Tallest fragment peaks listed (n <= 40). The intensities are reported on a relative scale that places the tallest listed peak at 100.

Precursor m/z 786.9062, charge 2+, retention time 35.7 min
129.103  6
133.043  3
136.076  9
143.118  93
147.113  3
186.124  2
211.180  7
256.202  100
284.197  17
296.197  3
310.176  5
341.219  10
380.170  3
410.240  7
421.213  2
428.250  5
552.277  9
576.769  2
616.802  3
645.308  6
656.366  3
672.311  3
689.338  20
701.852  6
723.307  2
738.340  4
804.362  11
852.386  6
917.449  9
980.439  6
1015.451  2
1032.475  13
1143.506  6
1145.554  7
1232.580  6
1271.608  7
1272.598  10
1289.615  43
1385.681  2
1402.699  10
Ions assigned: 256.202 a2, 143.118 a1, 1289.615 y11, 689.338 y5, 284.197 b2, 1032.475 y8, 804.362 y6, 1272.598 y11-NH3, 341.219 b3, 1402.699 y12, 552.277 y4, 136.076 imm. Y, 917.449 y7, 410.240 b4-H2O, 1145.554 y9, 1271.608 y11-H2O, 1232.580 y10, 645.308 y11++, 701.852 y12++, 129.103 y1-H2O, 428.250 b4, 310.176 y2, 672.311 y5-NH3, 147.113 y1, 656.366 b6, 380.170 int. HNQ, 616.802 y10++, 1385.681 y12-NH3, 421.213 y3-NH3, 1015.451 y8-NH3
Assignment: (+57.02)-LLGSLDIDHNQYK - moderate
Precursor neutral mass: 1571.798 Da

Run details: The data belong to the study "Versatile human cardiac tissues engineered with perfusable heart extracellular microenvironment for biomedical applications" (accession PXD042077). Taxon: Sus scrofa domesticus. Recorded for this sample: material: decellularized heart extracellular matrix hydrogel. Proteolytic enzyme: trypsin. Acquired on Q Exactive HF with HCD.